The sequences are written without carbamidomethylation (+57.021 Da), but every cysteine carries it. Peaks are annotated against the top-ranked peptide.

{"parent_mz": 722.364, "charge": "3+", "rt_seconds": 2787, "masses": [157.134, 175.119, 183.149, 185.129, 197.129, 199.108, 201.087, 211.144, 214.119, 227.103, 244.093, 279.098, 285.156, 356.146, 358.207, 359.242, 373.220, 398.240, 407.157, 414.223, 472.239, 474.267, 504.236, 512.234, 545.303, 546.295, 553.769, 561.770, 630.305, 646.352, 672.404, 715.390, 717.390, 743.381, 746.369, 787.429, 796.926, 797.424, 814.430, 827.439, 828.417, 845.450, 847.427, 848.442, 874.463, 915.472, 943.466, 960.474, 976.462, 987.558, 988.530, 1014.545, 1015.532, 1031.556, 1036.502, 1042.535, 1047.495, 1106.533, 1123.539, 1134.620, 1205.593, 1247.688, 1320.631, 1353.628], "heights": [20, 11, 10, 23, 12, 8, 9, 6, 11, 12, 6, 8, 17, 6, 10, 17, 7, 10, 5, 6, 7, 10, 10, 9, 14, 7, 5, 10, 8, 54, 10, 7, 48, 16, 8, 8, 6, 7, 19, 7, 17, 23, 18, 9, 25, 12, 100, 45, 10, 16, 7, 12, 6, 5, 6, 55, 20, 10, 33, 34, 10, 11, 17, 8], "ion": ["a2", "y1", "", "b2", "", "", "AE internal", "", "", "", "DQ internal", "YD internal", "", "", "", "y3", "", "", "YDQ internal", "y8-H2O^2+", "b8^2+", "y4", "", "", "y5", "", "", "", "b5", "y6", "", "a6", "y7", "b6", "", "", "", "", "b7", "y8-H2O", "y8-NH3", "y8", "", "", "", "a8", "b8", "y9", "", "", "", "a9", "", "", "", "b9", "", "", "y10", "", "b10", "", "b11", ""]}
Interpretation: AIRECIAEVYDQATADAIR, confident, 99%
Elemental formula: C91H149N27O32S; Calculated monoisotopic mass: 2164.0583 Da; Explained intensity: 63%; Bonds covered: 14 of 18; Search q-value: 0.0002; Protein: Triosephosphate isomerase (tpiA, B0MGD1); Location: 188-206; Protein's organism: Anaerostipes caccae; Measured neutral mass: 2164.070 Da; Residues the ladder does not order: A1-I2, R3-C5, A17-I18

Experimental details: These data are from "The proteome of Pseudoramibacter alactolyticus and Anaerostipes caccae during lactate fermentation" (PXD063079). The study covers Anaerostipes caccae and Pseudoramibacter alactolyticus. The digesting enzyme was trypsin. Run on Q Exactive, fragmented with HCD.